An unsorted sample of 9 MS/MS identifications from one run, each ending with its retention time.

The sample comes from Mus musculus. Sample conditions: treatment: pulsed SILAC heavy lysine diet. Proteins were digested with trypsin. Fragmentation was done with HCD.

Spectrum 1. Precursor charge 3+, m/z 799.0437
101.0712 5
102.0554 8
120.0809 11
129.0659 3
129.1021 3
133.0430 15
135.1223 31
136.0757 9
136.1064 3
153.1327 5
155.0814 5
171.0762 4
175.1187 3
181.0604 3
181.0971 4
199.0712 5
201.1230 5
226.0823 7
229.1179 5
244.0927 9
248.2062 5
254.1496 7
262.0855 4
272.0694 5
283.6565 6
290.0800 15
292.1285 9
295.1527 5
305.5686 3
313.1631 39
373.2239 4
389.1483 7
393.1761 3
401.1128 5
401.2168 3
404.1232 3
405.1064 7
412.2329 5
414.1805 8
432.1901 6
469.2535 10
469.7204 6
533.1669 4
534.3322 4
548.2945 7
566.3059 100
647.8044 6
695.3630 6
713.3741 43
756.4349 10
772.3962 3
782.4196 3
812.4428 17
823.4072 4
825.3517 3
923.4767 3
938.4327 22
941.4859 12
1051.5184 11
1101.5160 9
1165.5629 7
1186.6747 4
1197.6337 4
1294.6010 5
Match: IK(+6)GTQC(cam)EDINEC(cam)EVFPGVC(cam)K(+6) (prob. 99%)
Annotation:
y5	566.3059
y6	713.3741
y2	313.1631
y1-H2O	135.1223
b8	938.4327
y7	812.4428
internal C(cam)E	290.0800
immonium C(cam)	133.0430
y8	941.4859
immonium F	120.0809
b9	1051.5184
y4	469.2535
y9	1101.5160
internal NE	244.0927
internal PGVC(cam)	414.1805
immonium E	102.0554
internal C(cam)EV	389.1483
b10	1165.5629
internal PGV	254.1496
internal NE-H2O	226.0823
internal C(cam)ED	405.1064
y5(2+)	283.6565
b11(2+)	647.8044
b8(2+)	469.7204
internal DI-CO	201.1230
y3	412.2329
internal C(cam)E-H2O	272.0694
internal PG	155.0814
y2-H2O	295.1527
immonium Q	101.0712
b11	1294.6010
y1	153.1327
internal DI	229.1179
b2	248.2062
internal C(cam)E-CO	262.0855
b7	823.4072
internal QC(cam)ED	533.1669
b5	534.3322
internal NEC(cam)	404.1232
internal VFPG	401.2168
y1-NH3	136.1064
y8-H2O	923.4767
Retention time: 40.3 min

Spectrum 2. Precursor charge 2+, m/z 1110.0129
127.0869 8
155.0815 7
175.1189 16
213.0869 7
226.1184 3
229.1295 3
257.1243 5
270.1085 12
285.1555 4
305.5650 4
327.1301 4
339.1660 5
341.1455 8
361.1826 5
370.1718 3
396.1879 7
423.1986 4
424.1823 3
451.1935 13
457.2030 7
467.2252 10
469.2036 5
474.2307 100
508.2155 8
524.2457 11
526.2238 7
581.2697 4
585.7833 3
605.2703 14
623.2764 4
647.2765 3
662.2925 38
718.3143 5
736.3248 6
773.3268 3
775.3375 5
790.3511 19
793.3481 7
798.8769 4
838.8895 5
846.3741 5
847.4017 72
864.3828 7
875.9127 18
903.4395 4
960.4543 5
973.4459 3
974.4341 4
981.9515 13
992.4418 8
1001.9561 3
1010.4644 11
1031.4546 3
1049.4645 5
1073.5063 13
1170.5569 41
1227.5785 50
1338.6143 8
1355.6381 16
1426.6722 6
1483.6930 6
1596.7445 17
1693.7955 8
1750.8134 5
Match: GAAGPDGPP(ox)GAQGPP(ox)GLQGMP(ox)GER (prob. 90%)
Annotation:
y4	474.2307
y17(2+)	847.4017
y12	1227.5785
y11	1170.5569
y6	662.2925
y7	790.3511
y18(2+)	875.9127
y16	1596.7445
y1	175.1189
y13	1355.6381
y5	605.2703
y10	1073.5063
b6-H2O	451.1935
y20(2+)	981.9515
internal GPD	270.1085
y21(2+)	1010.4644
internal PP(ox)GAQG	524.2457
internal PP(ox)GAQ	467.2252
b7-H2O	508.2155
b12	992.4418
y13-NH3	1338.6143
y17	1693.7955
internal AGPD	341.1455
internal GP-CO	127.0869
internal GP	155.0815
y4-NH3	457.2030
b11	864.3828
internal PD	213.0869
b7	526.2238
b10	793.3481
internal QGPP(ox)	396.1879
y14	1426.6722
b9	736.3248
y15	1483.6930
b13	1049.4645
b10-H2O	775.3375
b6	469.2036
b11-H2O	846.3741
b4	257.1243
y18	1750.8134
y17-NH3(2+)	838.8895
y9	960.4543
y3	361.1826
internal PP(ox)GA	339.1660
b9-H2O	718.3143
b8	623.2764
b12-H2O	974.4341
y16(2+)	798.8769
internal GPDG	327.1301
y8	903.4395
a4	229.1295
y7-NH3	773.3268
internal AGP	226.1184
internal P(ox)GAQ	370.1718
y20-NH3(2+)	973.4459
b13-H2O	1031.4546
y21-NH3(2+)	1001.9561
Retention time: 37.4 min

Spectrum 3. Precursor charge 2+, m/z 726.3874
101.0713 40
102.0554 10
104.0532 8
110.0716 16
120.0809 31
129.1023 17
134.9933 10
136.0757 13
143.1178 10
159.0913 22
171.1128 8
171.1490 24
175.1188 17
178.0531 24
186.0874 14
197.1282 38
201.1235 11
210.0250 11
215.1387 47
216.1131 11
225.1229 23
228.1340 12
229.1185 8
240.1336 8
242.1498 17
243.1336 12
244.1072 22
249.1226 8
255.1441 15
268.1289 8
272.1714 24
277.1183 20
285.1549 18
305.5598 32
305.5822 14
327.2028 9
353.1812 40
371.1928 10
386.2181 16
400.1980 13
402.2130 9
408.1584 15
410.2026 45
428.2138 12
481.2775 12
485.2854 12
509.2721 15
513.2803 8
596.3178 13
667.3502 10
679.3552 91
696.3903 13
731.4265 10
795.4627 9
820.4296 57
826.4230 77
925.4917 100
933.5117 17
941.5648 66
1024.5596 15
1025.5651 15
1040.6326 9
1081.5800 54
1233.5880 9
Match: ELQGVVFPYFPR (prob. 99%)
Annotation:
y7	925.4917
y5	679.3552
y6	826.4230
y9	1081.5800
a2	215.1387
b4-H2O	410.2026
b3-H2O	353.1812
immonium Q	101.0713
immonium F	120.0809
y2	272.1714
b2-H2O	225.1229
internal QGV	285.1549
y1	175.1188
internal LQ	242.1498
y8 isotope	1025.5651
b5-H2O	509.2721
y2-NH3	255.1441
y8	1024.5596
internal QG	186.0874
immonium Y	136.0757
b4	428.2138
b2	243.1336
a1	102.0554
b3	371.1928
y3-NH3	402.2130
Retention time: 60.7 min

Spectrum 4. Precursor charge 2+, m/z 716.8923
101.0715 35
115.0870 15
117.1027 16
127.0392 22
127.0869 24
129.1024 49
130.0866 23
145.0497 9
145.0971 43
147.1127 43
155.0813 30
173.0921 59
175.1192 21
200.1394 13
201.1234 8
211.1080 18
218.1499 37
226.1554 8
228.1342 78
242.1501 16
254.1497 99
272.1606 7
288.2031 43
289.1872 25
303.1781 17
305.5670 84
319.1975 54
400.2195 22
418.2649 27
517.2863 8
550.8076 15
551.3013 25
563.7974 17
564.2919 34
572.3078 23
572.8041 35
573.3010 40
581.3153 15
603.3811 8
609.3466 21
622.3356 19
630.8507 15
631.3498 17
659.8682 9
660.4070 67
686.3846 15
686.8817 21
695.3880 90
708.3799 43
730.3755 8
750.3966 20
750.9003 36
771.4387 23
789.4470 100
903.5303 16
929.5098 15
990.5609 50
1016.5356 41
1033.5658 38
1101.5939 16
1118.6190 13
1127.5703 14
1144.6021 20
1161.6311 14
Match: ATVQSR(cit)EGGKVTAK (prob. 90%)
Annotation:
y8	789.4470
b3-H2O	254.1497
internal VQ	228.1342
y7	660.4070
b2	173.0921
y3	319.1975
y1-H2O	129.1024
a2	145.0971
p-NH3(2+)	708.3799
y1	147.1127
y10-NH3	1016.5356
y11-NH3(2+) isotope	573.3010
y10	1033.5658
y2	218.1499
immonium Q	101.0715
y11-NH3(2+)	572.8041
b2-H2O	155.0813
y4	418.2649
y1-NH3	130.0866
y11-H2O(2+)	572.3078
y8-H2O	771.4387
b4	400.2195
y11-NH3	1144.6021
y12-NH3(2+)	622.3356
y12(2+) isotope	631.3498
y9-NH3	929.5098
y12(2+)	630.8507
y11(2+)	581.3153
y11	1161.6311
y2-H2O	200.1394
y6	603.3811
y2-NH3	201.1234
y10(2+)	517.2863
b3	272.1606
Retention time: 21.2 min

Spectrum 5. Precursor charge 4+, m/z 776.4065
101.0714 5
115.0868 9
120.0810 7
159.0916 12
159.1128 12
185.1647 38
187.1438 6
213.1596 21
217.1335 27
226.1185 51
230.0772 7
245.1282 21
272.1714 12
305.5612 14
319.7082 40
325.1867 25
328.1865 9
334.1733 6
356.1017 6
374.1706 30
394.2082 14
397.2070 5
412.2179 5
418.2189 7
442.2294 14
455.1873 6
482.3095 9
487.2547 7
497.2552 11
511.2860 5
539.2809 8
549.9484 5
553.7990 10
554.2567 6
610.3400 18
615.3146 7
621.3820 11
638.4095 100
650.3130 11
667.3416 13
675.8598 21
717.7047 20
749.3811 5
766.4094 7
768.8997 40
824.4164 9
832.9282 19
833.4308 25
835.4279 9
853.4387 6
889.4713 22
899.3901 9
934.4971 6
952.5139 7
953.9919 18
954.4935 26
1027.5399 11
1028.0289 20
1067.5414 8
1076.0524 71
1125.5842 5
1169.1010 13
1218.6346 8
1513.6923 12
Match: LVDNPQVSVPFELQWMLIHCDPLRPR (prob. 99%)
Annotation:
y5	638.4095
y17(2+)	1076.0524
internal PQ	226.1185
y12(2+)	768.8997
y5(2+)	319.7082
a2	185.1647
internal PFE	374.1706
internal PF-CO	217.1335
y15(2+) isotope	954.4935
y13(2+) isotope	833.4308
internal PQV	325.1867
y14(2+)	889.4713
b2	213.1596
internal PF	245.1282
y11(2+)	675.8598
y17(3+)	717.7047
y13(2+)	832.9282
y15(2+)	953.9919
y10(2+)	610.3400
b4	442.2294
y19(2+)	1169.1010
b6	667.3416
y2	272.1714
immonium W	159.0916
b6-NH3	650.3130
y8(2+)	497.2552
y5-NH3	621.3820
y9(2+)	553.7990
b8-H2O	835.4279
b3	328.1865
y13-NH3(2+)	824.4164
y17-NH3(2+)	1067.5414
y20(2+)	1218.6346
b5	539.2809
b9	952.5139
immonium F	120.0810
b7	766.4094
internal PFEL	487.2547
internal PFELQ	615.3146
internal DN	230.0772
b9-H2O	934.4971
b8	853.4387
internal DNPQ	455.1873
internal HCD	356.1017
b7-NH3	749.3811
a5	511.2860
y18(2+)	1125.5842
internal PQVS	412.2179
immonium Q	101.0714
Retention time: 71.3 min

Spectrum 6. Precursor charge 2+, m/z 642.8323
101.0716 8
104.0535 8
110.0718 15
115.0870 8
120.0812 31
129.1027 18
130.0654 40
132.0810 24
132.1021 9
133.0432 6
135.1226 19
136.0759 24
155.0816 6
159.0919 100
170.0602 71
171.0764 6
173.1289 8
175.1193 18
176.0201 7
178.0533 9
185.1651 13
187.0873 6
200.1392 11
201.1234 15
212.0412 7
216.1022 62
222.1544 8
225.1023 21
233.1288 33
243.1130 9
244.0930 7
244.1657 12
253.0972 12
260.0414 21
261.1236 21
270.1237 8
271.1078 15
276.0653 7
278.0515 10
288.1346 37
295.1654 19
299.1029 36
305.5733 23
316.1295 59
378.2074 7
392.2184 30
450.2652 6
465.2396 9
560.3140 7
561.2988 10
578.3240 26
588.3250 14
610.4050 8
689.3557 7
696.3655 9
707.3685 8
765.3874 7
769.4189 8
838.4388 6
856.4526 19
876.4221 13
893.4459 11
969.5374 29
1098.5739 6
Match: WELSK(+6)DQPYL (prob. 99%)
Annotation:
immonium W	159.0919
b2	316.1295
a2	288.1346
y3	392.2184
y8	969.5374
immonium Y	136.0759
y2	295.1654
y7	856.4526
b7-NH3	876.4221
b7	893.4459
internal SK(+6)DQ	465.2396
y1	132.1021
immonium Q	101.0716
y6	769.4189
b6	765.3874
internal K(+6)DQ	378.2074
y9	1098.5739
internal LSK(+6)D	450.2652
y7-H2O	838.4388
Retention time: 49.3 min

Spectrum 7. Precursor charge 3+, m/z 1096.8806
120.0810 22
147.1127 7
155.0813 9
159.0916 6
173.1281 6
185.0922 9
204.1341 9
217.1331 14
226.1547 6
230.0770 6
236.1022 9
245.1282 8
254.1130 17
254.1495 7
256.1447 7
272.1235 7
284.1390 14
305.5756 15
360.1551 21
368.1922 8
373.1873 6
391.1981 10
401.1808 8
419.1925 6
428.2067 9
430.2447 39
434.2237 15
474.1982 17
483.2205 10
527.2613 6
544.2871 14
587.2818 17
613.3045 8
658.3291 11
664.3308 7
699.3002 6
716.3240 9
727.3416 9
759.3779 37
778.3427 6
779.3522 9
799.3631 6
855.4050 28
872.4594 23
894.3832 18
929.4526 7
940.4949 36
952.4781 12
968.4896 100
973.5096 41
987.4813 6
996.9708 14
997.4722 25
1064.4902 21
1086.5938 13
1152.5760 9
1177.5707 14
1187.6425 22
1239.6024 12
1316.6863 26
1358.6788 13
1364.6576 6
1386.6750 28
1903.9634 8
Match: DNNRLNQLPSSFPFDNLETLTLTNNPWK (prob. 99%)
Annotation:
b8	968.4896
y8	973.5096
y3	430.2447
y6	759.3779
a8	940.4949
b12	1386.6750
b7	855.4050
y11	1316.6863
y7	872.4594
y10	1187.6425
immonium F	120.0810
internal PFD	360.1551
internal PFDNL	587.2818
internal PFDN	474.1982
internal PSS-H2O	254.1130
y4	544.2871
internal PW	284.1390
internal FP-CO	217.1331
y9	1086.5938
a12	1358.6788
b11	1239.6024
y5	658.3291
b6	727.3416
internal PS	185.0922
b10	1152.5760
internal PFDNLE	716.3240
b7(2+)	428.2067
internal FP	245.1282
b5	613.3045
y1	147.1127
internal PSS	272.1235
internal PW-CO	256.1447
immonium W	159.0916
b2	230.0770
b24-NH3(2+)	1364.6576
internal PSSF	419.1925
y4-NH3	527.2613
Retention time: 70.3 min

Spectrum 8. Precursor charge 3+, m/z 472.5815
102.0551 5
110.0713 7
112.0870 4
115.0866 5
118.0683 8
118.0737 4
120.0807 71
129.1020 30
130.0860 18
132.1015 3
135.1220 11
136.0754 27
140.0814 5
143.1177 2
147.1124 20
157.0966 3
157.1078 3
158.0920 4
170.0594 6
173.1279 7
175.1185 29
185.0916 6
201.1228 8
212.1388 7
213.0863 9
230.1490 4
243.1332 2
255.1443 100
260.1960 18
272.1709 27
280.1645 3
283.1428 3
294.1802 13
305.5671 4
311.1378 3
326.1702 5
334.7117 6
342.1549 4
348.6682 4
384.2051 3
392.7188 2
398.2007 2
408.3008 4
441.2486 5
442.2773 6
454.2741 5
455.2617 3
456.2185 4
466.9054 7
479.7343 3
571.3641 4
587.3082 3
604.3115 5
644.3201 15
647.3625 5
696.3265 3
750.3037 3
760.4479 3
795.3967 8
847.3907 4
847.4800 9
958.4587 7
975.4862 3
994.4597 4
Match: KDRPESVYFFK (prob. 99%)
Annotation:
immonium F	120.0807
y1-H2O	129.1020
immonium Y	136.0754
y1	147.1124
y1-NH3	130.0860
y10(2+)	644.3201
y2	294.1802
b7-NH3	795.3967
p-NH3(3+)	466.9054
b8-NH3	958.4587
immonium E	102.0551
y3	441.2486
y4	604.3115
immonium R-NH3	112.0870
b6-NH3(2+)	348.6682
b6-NH3	696.3265
b8-NH3(2+)	479.7343
b8	975.4862
b7-NH3(2+)	398.2007
Retention time: 33.2 min

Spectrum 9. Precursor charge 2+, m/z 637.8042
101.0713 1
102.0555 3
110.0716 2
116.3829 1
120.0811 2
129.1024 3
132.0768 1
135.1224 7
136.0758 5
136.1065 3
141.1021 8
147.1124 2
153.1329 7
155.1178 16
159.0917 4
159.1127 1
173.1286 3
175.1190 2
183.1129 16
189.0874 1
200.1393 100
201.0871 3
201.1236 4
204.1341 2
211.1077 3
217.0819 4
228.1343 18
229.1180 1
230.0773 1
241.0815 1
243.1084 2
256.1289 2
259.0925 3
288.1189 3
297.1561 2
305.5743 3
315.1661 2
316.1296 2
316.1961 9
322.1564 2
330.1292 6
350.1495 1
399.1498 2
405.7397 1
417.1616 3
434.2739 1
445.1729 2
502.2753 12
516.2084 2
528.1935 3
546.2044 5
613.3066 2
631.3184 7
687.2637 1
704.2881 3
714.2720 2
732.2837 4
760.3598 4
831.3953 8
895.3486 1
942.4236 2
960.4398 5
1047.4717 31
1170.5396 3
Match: NISEAEEWYK(+6) (prob. 99%)
Annotation:
a2	200.1393
y8	1047.4717
b2	228.1343
internal IS-H2O	183.1129
y3	502.2753
y2	316.1961
y6	831.3953
y1	153.1329
y4	631.3184
y1-H2O	135.1224
internal EAE	330.1292
immonium Y	136.0758
y7	960.4398
internal IS	201.1236
internal SE	217.0819
immonium W	159.0917
y5	760.3598
internal EA	201.0871
internal IS-CO	173.1286
internal SEAE	417.1616
internal SEA	288.1189
y1-NH3	136.1065
b2-NH3	211.1077
internal EE	259.0925
immonium E	102.0555
b3-H2O	297.1561
internal AEEW	516.2084
y4-H2O	613.3066
internal EW	316.1296
internal WY-CO	322.1564
internal EEW	445.1729
b3	315.1661
y7-H2O	942.4236
internal SE-CO	189.0874
internal EE-H2O	241.0815
internal WY	350.1495
Retention time: 40.2 min